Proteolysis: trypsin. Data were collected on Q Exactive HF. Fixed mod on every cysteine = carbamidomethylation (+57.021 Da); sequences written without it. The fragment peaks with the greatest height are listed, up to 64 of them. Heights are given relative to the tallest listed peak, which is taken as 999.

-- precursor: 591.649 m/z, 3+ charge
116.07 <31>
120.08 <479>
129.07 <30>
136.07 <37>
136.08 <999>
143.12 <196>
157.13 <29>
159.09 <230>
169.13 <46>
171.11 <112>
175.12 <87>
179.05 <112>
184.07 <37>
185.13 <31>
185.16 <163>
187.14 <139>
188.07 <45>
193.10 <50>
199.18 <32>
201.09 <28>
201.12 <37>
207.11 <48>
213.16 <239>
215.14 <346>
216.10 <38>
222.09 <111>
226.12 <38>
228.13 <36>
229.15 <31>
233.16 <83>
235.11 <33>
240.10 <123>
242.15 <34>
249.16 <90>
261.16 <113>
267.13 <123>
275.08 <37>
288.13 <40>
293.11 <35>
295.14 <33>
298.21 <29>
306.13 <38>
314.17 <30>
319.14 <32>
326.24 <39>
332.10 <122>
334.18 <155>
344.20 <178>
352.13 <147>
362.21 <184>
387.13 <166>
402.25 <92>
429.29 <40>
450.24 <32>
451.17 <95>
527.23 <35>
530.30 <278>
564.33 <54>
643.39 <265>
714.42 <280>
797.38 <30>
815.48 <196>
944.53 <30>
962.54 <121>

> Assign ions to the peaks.
ion	m/z
y(1)	175.12
y(3)	402.25
y(4)	530.30
y(5)	643.39
y(6)	714.42
y(7)	815.48
y(8)	962.54
b(2)	171.11
b(3)	334.18
y(8)-H2O	944.53
a(2)	143.12
int(AI-CO)	157.13
int(AI)	185.13
int(NL)	228.13
int(IQ)	242.15
immonium F	120.08
immonium Y	136.08

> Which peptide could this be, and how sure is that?
GLYLGSGYFTAIQNLR
Certainty: 99%

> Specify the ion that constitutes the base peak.
The m/z 136.08 peak is immonium Y, meaning the immonium ion of tyrosine.

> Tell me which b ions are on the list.
b2 and b3.

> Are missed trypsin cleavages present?
Zero.

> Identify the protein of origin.
Lactotransferrin (LTF, P02788), residues 336 to 351.